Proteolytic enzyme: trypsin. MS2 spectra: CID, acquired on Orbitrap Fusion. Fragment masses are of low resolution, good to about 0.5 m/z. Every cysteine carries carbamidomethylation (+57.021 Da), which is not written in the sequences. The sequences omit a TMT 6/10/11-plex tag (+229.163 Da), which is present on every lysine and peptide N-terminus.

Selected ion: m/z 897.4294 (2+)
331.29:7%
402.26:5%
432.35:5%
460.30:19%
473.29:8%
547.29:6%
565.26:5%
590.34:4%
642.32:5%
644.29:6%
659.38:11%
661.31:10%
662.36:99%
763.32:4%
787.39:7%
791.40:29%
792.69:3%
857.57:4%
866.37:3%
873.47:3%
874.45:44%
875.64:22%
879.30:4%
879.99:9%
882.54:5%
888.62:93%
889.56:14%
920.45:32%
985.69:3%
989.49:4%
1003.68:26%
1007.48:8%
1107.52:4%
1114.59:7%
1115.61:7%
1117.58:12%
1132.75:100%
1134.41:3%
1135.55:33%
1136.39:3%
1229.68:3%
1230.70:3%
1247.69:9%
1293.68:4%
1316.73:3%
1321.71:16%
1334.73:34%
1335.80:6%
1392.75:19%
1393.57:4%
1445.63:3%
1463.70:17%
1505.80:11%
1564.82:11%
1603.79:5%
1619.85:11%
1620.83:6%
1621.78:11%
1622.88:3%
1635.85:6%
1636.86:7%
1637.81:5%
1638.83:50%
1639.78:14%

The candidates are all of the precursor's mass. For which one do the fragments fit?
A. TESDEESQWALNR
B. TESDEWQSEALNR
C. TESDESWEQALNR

(A)
In terms of matched b and y ions, the counts are 22 for A, 16 for B and 16 for C.

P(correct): 99%
Peak identities:
331.29	b1
402.26	y3
432.35	a2
460.30	b2
473.29	y4
547.29	b3
642.32	y5-NH3
644.29	b4-H2O
659.38	y5
662.36	b4
787.39	y6
791.40	b5
857.57	y7-NH3
874.45	y7
875.64	y7 isotope
888.62	parent-H2O 2+
920.45	b6
985.69	y8-H2O
989.49	b7-H2O
1003.68	y8
1007.48	b7
1107.52	a8
1114.59	y9-H2O
1117.58	b8-H2O
1132.75	y9
1135.55	b8
1136.39	b8 isotope
1229.68	y10-H2O
1230.70	y10-H2O isotope
1247.69	y10
1293.68	a9
1316.73	y11-H2O
1321.71	b9
1334.73	y11
1335.80	y11 isotope
1392.75	b10
1393.57	b10 isotope
1445.63	y12-H2O
1463.70	y12
1505.80	b11
1619.85	b12
1620.83	b12 isotope